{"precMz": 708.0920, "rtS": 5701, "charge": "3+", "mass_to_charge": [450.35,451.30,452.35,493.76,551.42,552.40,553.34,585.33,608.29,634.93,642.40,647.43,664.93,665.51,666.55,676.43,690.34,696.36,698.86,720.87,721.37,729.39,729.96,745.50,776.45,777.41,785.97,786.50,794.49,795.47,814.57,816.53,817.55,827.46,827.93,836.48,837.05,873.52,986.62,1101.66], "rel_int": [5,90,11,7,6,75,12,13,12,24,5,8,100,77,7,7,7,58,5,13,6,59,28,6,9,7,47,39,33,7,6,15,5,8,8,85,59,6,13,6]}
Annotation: 451.30 -> y1+ | 552.40 -> y2+ | 665.51 -> y3+ | 794.49 -> y4+ | 745.50 -> b4+ | 816.53 -> b5+ | 873.52 -> b6+ | 986.62 -> b7+ | 493.76 -> b7++ | 1101.66 -> b8+ | 551.42 -> b8++ | 608.29 -> b9++ | 664.93 -> b10++ | 729.39 -> b11++ | 785.97 -> b12++ | 836.48 -> b13++ | 647.43 -> y3-H2O+ | 776.45 -> y4-H2O+ | 827.46 -> b13-H2O++ | 720.87 -> b11-H2O++ or b11-NH3++ | 452.35 -> y1+ iso1 | 553.34 -> y2+ iso1 | 666.55 -> y3+ iso1 | 795.47 -> y4+ iso1 | 817.55 -> b5+ iso1
Peptide call: (+304.21)-VVELAGLDNLELTK(+304.21)
Match confidence: 99%
Modified residues: a TMTpro tag on the N-terminus and a TMTpro tag on K14
Elemental formula: C83[13C]14H166N18[15N]4O29
Calculated mass: 2121.2542 Da
Mass error: -0.0 ppm
Intensity explained: 72%
Bond coverage: 10 of 13
Protein: Ribose ABC transporter, periplasmic ribose-binding protein RbsB (KY5_6928, A0A291QKB2)
Protein positions: 180-193
Order not fixed by the main ion series: V1-L4

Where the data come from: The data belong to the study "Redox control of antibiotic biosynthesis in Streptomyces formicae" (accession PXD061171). This sample is of Streptomyces formicae origin. Sample conditions: material: whole-cell biomass; medium: SFM agar; time: 5 days growth. Protease used: trypsin. Fragmentation by CID; spectra measured on Orbitrap Eclipse. Expect fragment mass errors of up to 0.5 m/z.